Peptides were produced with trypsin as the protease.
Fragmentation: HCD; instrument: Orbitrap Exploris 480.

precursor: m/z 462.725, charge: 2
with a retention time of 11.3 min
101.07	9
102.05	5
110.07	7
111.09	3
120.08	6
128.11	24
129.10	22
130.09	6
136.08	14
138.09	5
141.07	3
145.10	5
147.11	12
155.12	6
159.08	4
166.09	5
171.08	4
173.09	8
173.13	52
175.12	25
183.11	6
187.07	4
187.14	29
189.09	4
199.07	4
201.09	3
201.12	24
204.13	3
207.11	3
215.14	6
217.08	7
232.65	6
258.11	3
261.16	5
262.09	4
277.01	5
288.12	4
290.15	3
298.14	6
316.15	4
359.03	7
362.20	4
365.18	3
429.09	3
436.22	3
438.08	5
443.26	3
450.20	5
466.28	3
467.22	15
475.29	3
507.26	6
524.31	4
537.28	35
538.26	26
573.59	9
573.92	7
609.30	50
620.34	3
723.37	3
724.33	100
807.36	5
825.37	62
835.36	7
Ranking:
1. VTDAAYER: confident
Modifications: none; Chemical formula: C39H61N11O15; Monoisotopic mass: 923.4349 Da; Cleavages seen: 6 of 7; Precursor neutral mass: 923.435 Da; Residues whose order the peaks leave open: Y6-E7
Peak annotations:
m/z 175.12: y1 +R
m/z 467.22: y3 +YE
m/z 538.26: y4 +A
m/z 609.30: y5 +A
m/z 724.33: y6 +D
m/z 825.37: y7 +T
m/z 201.12: b2 +VT
m/z 316.15: b3 +D
m/z 450.20: y3-NH3
m/z 807.36: y7-H2O
m/z 183.11: b2-H2O
m/z 298.14: b3-H2O
m/z 173.13: a2
m/z 159.08: int. DA-CO
m/z 187.07: int. DA
m/z 189.09: int. TD-CO
m/z 199.07: int. TD-H2O
m/z 217.08: int. TD
m/z 258.11: int. DAA
m/z 288.12: int. TDA
m/z 102.05: immonium E
m/z 136.08: immonium Y